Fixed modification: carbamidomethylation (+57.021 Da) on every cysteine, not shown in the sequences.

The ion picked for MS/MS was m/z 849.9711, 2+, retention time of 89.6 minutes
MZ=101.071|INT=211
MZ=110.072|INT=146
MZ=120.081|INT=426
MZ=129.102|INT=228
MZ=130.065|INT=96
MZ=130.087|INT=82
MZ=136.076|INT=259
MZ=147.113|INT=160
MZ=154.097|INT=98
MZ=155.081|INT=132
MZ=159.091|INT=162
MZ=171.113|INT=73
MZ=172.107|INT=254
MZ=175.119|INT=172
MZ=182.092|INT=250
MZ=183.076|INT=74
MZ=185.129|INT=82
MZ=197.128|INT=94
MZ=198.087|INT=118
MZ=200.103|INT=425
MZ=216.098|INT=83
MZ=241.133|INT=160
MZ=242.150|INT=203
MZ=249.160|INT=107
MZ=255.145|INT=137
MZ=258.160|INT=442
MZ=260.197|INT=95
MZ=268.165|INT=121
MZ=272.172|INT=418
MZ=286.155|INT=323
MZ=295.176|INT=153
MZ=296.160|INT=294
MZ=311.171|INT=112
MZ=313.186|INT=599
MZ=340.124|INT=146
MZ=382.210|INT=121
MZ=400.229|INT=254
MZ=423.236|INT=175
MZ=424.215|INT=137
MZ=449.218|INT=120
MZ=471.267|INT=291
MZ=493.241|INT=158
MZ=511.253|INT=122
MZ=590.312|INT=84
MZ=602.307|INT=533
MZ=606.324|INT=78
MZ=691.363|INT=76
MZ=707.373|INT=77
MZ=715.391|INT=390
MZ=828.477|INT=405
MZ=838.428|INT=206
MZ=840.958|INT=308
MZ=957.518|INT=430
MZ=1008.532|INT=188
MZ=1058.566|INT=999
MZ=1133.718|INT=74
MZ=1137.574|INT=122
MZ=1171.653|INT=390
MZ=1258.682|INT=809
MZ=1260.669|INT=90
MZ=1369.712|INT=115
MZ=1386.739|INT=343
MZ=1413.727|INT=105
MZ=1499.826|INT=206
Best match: QALQSLTELLMAQPR (prob. 0.90)
PTMs: none | Elemental formula: C73H127N21O23S | Explained intensity: 65% | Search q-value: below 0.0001 | From protein: Condensin-2 complex subunit D3 (NCAPD3, P42695) | Location: 598-612 | Species: Homo sapiens | Residues the ladder does not order: Q1-A2
Peak assignments:
* 101.071 = a1
* 172.107 = a2
* 175.119 = y1
* 182.092 = b2-H2O
* 183.076 = b2-NH3
* 185.129 = AL internal
* 198.087 = QS-H2O internal
* 200.103 = b2
* 216.098 = QS internal
* 242.150 = LQ internal
* 255.145 = y2-NH3
* 272.172 = y2
* 295.176 = b3-H2O
* 296.160 = b3-NH3
* 313.186 = b3
* 400.229 = y3
* 423.236 = b4-H2O
* 424.215 = b4-NH3
* 471.267 = y4
* 511.253 = b5-NH3
* 602.307 = y5
* 715.391 = y6
* 828.477 = y7
* 840.958 = precursor-H2O++
* 957.518 = y8
* 1058.566 = y9
* 1171.653 = y10
* 1258.682 = y11
* 1369.712 = y12-NH3
* 1386.739 = y12
* 1499.826 = y13
Probable co-eluting peptide: WVYLEGIFTGSADIK [z=2] - y1 147.113, y2 260.197, b2 286.155, b3 449.218, y6 590.312, y7 691.363, y8 838.428, y10 1008.532, y11 1137.574, y13 1413.727

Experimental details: In terms of species, the sample is from Homo sapiens. Protein digestion was performed with trypsin. Fragmentation by HCD; spectra measured on Q Exactive Plus.